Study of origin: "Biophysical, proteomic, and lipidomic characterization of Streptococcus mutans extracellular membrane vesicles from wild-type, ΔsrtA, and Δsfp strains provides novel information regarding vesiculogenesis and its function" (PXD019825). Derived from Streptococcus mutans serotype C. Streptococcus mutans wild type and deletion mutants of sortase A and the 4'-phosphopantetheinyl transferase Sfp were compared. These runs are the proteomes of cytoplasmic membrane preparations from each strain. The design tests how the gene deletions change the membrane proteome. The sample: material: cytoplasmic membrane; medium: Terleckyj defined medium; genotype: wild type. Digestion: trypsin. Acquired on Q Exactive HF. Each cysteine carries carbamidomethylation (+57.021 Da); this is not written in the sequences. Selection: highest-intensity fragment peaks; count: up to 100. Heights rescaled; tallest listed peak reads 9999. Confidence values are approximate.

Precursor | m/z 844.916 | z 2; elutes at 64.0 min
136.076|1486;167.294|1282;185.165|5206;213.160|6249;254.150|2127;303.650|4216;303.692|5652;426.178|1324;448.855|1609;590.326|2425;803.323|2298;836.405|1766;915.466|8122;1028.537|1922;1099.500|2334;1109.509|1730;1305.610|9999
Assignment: LVVYDNVTNDVYM[Oxidation]K (prob. 60%); or something unlisted (prob. 40%)
Fragment matches: 136.076: imm(Y) | 185.165: a2 | 213.160: b2 | 590.326: b5 | 836.405: p-NH3++ | 1099.500: y9